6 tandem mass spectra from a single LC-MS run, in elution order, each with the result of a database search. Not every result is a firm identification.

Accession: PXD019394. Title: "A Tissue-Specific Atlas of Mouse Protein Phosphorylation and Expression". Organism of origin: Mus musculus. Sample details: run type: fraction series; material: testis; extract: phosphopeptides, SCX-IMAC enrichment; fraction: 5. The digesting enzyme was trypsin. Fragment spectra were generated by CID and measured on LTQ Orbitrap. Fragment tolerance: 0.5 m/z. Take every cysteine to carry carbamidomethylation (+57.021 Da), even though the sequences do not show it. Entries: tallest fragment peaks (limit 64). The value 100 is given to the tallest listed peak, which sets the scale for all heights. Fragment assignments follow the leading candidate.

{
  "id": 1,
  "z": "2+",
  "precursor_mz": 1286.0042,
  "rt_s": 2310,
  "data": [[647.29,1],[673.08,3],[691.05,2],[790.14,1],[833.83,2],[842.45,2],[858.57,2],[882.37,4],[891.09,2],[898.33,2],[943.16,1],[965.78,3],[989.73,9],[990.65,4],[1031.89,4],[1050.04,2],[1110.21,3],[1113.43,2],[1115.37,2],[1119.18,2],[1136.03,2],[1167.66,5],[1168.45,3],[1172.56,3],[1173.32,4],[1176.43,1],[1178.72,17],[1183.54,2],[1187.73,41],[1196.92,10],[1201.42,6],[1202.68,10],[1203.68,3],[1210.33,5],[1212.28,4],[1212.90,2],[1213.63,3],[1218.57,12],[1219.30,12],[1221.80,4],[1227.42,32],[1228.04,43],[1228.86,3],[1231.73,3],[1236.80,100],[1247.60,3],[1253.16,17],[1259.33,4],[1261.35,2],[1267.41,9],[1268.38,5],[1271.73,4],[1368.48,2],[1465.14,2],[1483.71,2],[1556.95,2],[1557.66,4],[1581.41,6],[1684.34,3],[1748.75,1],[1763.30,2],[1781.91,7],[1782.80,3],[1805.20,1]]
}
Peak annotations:
989.73: y8
1781.91: y15
1202.68: b10
1581.41: b13 +S[Phospho]PD
1271.73: b11-H3PO4
1368.48: b12-H3PO4
1483.71: b13-H3PO4
1236.80: precursor-H3PO4²⁺
990.65: y8 M+1
1203.68: b10 M+1
1782.80: y15 M+1
Ranking: {"SMCENS[Phospho]PQTSS[Phospho]PDLSSEELRR isolated at M+1": "70%", "SMCENS[Phospho]PQTS[Phospho]SPDLSSEELRR isolated at M+1": "5%", "none of these": "25%"}
The site of the modification is ambiguous.

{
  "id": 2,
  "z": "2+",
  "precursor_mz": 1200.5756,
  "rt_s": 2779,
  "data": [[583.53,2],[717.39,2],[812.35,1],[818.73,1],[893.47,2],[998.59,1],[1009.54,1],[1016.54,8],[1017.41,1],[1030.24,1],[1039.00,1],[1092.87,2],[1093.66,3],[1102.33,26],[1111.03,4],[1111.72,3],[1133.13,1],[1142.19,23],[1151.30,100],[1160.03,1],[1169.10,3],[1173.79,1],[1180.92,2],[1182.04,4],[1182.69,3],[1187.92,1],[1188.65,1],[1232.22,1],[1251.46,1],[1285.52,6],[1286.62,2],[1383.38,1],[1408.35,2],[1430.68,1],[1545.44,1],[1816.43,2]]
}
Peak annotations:
717.39: y7
1016.54: y10 +PTT
893.47: b9-H3PO4
1285.52: b13-H3PO4
1151.30: precursor-H3PO4²⁺
1017.41: y10 M+1
1286.62: b13-H3PO4 M+1
Ranking: {"TVIRLPS[Phospho]GSGPAS[Phospho]PTTGSAVDIR isolated at M+1": "40%", "TVIRLPSGS[Phospho]GPAS[Phospho]PTTGSAVDIR isolated at M+1": "40%", "T[Phospho]VIRLPSGSGPAS[Phospho]PTTGSAVDIR isolated at M+1": "5%", "none of these": "15%"}
The site of the modification is ambiguous.

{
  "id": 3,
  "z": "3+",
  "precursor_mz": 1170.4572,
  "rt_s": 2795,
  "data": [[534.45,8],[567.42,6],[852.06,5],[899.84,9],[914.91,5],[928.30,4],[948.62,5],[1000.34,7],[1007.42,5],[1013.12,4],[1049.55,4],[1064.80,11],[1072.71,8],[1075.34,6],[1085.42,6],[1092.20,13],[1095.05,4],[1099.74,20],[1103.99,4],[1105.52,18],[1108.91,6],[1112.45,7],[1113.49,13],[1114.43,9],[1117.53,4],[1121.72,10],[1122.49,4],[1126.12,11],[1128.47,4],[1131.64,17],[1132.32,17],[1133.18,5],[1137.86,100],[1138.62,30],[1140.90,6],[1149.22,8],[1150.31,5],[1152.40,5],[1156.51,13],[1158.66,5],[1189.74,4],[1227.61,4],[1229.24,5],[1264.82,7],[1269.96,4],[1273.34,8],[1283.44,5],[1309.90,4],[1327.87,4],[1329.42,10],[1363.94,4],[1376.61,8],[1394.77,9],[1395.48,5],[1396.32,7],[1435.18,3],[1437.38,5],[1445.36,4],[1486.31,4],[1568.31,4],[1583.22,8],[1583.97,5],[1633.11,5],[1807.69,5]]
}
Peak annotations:
1049.55: y18²⁺
1113.49: y20²⁺ +GA
1149.22: y21²⁺ +A
1329.42: y24²⁺ +LCS
1394.77: y25²⁺ +M
1283.44: b12
1189.74: b23²⁺
1132.32: y10-H3PO4
1000.34: y18-H3PO4²⁺
1064.80: y20-H3PO4²⁺
1137.86: precursor-H3PO4³⁺
1133.18: y10-H3PO4 M+1
Ranking: {"SCSGEVTMLCSAGAGDKPEEDPVSS[Phospho]EES[Phospho]TGFK isolated at M+1": "20%", "SCSGEVTMLCSAGAGDKPEEDPVS[Phospho]SEES[Phospho]TGFK isolated at M+1": "20%", "SCSGEVTMLCSAGAGDKPEEDPVS[Phospho]S[Phospho]EESTGFK isolated at M+1": "15%", "SCSGEVTMLCSAGAGDKPEEDPVSS[Phospho]EEST[Phospho]GFK isolated at M+1": "10%", "none of these": "35%"}
The site of the modification is ambiguous.

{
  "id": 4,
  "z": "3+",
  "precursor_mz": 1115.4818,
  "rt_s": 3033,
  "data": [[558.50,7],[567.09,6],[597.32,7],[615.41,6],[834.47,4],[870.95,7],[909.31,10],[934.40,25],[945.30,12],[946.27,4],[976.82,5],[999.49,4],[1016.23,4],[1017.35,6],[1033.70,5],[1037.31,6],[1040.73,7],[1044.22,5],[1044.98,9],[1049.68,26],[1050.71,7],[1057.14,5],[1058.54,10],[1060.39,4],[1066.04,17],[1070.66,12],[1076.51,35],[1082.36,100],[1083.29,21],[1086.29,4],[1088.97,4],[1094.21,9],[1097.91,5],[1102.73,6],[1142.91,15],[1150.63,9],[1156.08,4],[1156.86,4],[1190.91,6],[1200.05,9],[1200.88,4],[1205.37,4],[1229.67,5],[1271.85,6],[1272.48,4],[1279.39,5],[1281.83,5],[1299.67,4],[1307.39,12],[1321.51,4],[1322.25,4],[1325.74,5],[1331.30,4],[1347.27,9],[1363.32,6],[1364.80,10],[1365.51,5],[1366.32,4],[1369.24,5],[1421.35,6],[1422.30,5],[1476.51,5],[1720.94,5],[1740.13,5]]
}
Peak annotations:
934.40: y9
1142.91: y21²⁺
1364.80: y26²⁺
1421.35: y27²⁺ +L
615.41: b6
945.30: b10
1058.54: b11 +L
1094.21: y21-H3PO4²⁺
1150.63: y22-H3PO4²⁺
597.32: b6-H2O
1057.14: b21-H3PO4²⁺
1082.36: precursor-H3PO4³⁺
946.27: b10 M+1
Ranking: {"GSDELLSGSVLSS[Phospho]PNSNMS[Phospho]GMVVTANGNDSKK isolated at M+2": "35%", "GSDELLSGSVLSS[Phospho]PNS[Phospho]NMSGMVVTANGNDSKK isolated at M+2": "20%", "GSDELLSGSVLS[Phospho]SPNSNMS[Phospho]GMVVTANGNDSKK isolated at M+2": "5%", "GSDELLSGSVLS[Phospho]S[Phospho]PNSN[Deamidated]MSGMVVTANGNDSKK isolated at M+1": "5%", "none of these": "35%"}

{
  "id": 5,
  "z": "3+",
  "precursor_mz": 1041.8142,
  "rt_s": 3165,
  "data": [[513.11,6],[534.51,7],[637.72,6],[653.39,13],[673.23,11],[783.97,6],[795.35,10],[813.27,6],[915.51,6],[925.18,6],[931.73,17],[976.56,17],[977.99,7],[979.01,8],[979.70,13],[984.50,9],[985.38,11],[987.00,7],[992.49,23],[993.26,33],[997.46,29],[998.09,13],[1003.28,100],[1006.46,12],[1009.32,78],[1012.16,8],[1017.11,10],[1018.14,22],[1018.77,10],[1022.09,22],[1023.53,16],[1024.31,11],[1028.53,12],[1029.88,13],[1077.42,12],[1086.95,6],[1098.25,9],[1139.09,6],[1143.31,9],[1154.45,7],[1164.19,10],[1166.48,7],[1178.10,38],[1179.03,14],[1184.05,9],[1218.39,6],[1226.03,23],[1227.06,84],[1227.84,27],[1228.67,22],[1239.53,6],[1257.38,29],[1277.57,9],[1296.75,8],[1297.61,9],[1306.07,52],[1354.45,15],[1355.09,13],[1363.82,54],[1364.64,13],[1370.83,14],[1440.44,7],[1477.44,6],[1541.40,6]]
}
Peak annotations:
795.35: y6
637.72: y10²⁺
992.49: y17²⁺
1086.95: y19²⁺ +ST
1143.31: y20²⁺ +L
1227.06: y22²⁺ +PA
1277.57: y23²⁺ +T
1306.07: y24²⁺ +G
1363.82: y25²⁺ +D
1477.44: y27²⁺ +NL
985.38: y27³⁺
993.26: b28³⁺
653.39: b7-H2O
1239.53: b24-H2O²⁺
1440.44: b28-H3PO4²⁺
1178.10: y22-H3PO4²⁺ or y21²⁺
1257.38: y24-H3PO4²⁺ or y10-NH3
1009.32: precursor-H3PO4³⁺
Ranking: {"GLNLDGTPALSTLGGFS[Phospho]PAS[Phospho]KPSS[Phospho]PREVK": "45%", "GLNLDGTPALSTLGGFS[Phospho]PASKPS[Phospho]S[Phospho]PREVK": "5%", "GLNLDGTPALSTLGGFS[Phospho]PAS[Phospho]KPS[Phospho]SPREVK": "5%", "none of these": "45%"}
The site of the modification is ambiguous.

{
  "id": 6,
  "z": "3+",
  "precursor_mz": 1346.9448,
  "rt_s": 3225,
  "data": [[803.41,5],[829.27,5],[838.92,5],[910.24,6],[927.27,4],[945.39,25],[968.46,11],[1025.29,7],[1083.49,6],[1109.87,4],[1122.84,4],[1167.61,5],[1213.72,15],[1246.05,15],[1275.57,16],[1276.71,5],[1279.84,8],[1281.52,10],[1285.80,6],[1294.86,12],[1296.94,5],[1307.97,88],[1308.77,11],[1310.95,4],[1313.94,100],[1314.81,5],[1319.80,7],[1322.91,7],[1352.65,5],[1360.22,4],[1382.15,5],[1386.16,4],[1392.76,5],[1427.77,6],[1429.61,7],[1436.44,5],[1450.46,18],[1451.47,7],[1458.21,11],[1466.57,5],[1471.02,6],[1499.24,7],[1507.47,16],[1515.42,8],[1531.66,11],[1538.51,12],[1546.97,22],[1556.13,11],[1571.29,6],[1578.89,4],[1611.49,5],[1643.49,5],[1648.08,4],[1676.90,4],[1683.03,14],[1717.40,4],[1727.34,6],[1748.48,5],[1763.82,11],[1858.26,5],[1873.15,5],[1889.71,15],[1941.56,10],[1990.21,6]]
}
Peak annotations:
1167.61: y11
1450.46: y13 +PW
1676.90: y15 +PE
838.92: y15²⁺
1763.82: y16 +S
968.46: y18²⁺ +AT
1319.80: y24²⁺
1546.97: y29²⁺
803.41: b8
945.39: b10 +AA
1294.86: b26²⁺
1436.44: b28²⁺ +PW
1352.65: y13-H3PO4
1578.89: y15-H3PO4
1246.05: b26-H3PO4²⁺
1643.49: b34-H3PO4²⁺
1538.51: y29-H2O²⁺ or y29-NH3²⁺
1313.94: precursor-H3PO4³⁺
1451.47: y13 M+1
Ranking: {"HSSFADTGAAPSALSPES[Phospho]PVLATSPEPWGPSLSAS[Phospho]PESR isolated at M+1": "25%", "HSSFADTGAAPSALS[Phospho]PESPVLATSPEPWGPSLSAS[Phospho]PESR isolated at M+1": "25%", "HSSFADTGAAPS[Phospho]ALSPESPVLATSPEPWGPSLSAS[Phospho]PESR isolated at M+1": "10%", "HSSFADTGAAPSALSPES[Phospho]PVLATSPEPWGPSLSASPES[Phospho]R isolated at M+1": "5%", "none of these": "35%"}
The site of the modification is ambiguous.